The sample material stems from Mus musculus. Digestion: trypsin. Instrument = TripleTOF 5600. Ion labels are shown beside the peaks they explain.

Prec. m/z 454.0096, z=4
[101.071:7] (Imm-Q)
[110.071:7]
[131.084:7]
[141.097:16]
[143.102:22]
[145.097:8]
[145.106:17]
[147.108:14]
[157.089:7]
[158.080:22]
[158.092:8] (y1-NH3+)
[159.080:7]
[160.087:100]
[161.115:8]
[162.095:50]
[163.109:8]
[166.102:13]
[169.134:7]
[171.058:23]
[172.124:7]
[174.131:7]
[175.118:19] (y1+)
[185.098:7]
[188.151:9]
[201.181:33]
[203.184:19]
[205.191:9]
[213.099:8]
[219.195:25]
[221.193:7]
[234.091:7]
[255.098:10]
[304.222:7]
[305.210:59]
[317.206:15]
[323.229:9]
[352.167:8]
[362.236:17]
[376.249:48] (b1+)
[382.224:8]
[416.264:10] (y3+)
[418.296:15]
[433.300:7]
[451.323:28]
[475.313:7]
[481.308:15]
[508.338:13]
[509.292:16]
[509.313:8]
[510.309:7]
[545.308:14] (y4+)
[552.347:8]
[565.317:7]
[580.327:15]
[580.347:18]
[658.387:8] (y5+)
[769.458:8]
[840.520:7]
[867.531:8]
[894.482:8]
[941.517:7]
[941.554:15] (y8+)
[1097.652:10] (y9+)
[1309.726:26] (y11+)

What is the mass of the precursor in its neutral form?
1812.009 Da, i.e. (m/z − 1.00728) × 4.

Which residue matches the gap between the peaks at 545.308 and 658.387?
It works out to 113.079, which fits leucine or isoleucine (L/I) (residue mass 113.084).

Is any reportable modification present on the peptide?
Yes, record an iTRAQ 8-plex tag on the N-terminus.

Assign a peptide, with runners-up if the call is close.
  [+304.2054]-AQPDRPVSLEQLR | very strong

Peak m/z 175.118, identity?
m/z 175.118 is assigned as y1+, that is, the last residue (R), charge 1+.

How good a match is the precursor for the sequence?
A theoretical m/z of 454.0113 puts the error at -3.7 ppm.